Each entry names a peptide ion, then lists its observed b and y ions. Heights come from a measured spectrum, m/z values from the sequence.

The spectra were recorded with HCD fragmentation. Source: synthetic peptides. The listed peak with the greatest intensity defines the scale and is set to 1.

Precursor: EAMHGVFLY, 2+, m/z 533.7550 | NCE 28
182.081   0.990 "y_1"
295.165   0.220 "y_2"
386.676   0.050 "b_7 2+"
442.234   0.020 "y_3"
443.218   0.020 "b_8 2+"
469.186   0.060 "b_4"
526.208   0.080 "b_5"
625.276   0.350 "b_6"
772.345   1.000 "b_7"
866.423   0.010 "y_7"
885.429   0.580 "b_8"

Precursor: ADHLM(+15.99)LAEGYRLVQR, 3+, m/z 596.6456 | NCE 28
175.119   0.120 "y_1"
324.130   0.720 "b_3"
437.214   0.280 "b_4"
446.262   0.480 "y_7 2+"
510.783   0.080 "y_8 2+"
515.330   0.040 "y_4"
546.301   0.320 "y_9 2+"
584.250   0.120 "b_5"
602.844   0.560 "y_10 2+"
676.361   1.000 "y_11 2+"
697.334   0.080 "b_6"
732.903   0.919 "y_12 2+"
801.433   0.120 "y_13 2+"
897.413   0.080 "b_8"

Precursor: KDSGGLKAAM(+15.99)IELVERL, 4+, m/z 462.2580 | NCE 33
132.102   0.133 "y_1"
244.129   0.080 "b_2"
258.661   0.067 "y_4 2+"
288.203   0.120 "y_2"
315.203   0.027 "y_5 2+"
325.836   0.093 "b_10 3+"
331.161   0.013 "b_3"
379.214   0.067 "b_8 2+"
414.732   0.827 "b_9 2+"
417.246   0.467 "y_3"
430.248   0.013 "y_11 3+"
445.204   0.040 "b_5"
488.250   0.453 "b_10 2+"
509.784   0.027 "y_8 2+"
516.314   0.973 "y_4"
544.792   0.227 "b_11 2+"
545.302   0.147 "y_9 2+"
558.288   0.160 "b_6"
609.313   0.107 "b_12 2+"
629.398   1.000 "y_5"
665.855   0.027 "b_13 2+"
686.383   0.053 "b_7"
757.420   0.027 "b_8"
758.441   0.147 "y_6"
828.457   0.027 "b_9"
975.493   0.027 "b_10"

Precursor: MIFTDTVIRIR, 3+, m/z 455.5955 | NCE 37
175.119   0.320 "y_1"
222.656   0.010 "y_3 2+"
245.132   0.090 "b_2"
279.198   0.020 "y_4 2+"
288.203   0.090 "y_2"
328.732   0.050 "y_5 2+"
379.256   0.770 "y_6 2+"
436.769   0.130 "y_7 2+"
444.304   0.040 "y_3"
487.293   0.370 "y_8 2+"
557.388   0.090 "y_4"
560.827   1.000 "y_9 2+"
617.369   0.160 "y_10 2+"
656.457   0.040 "y_5"
757.504   0.060 "y_6"
872.531   0.070 "y_7"
973.579   0.060 "y_8"

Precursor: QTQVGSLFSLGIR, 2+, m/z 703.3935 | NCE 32
175.119   0.060 "y_1"
230.114   0.120 "b_2"
288.203   0.020 "y_2"
345.224   0.080 "y_3"
358.172   0.090 "b_3"
457.241   0.030 "b_4"
458.309   0.030 "y_4"
545.341   0.150 "y_5"
692.409   0.260 "y_6"
805.493   0.120 "y_7"
892.525   0.180 "y_8"
949.547   1.000 "y_9"
1048.615   0.400 "y_10"
1176.674   0.250 "y_11"
1277.721   0.030 "y_12"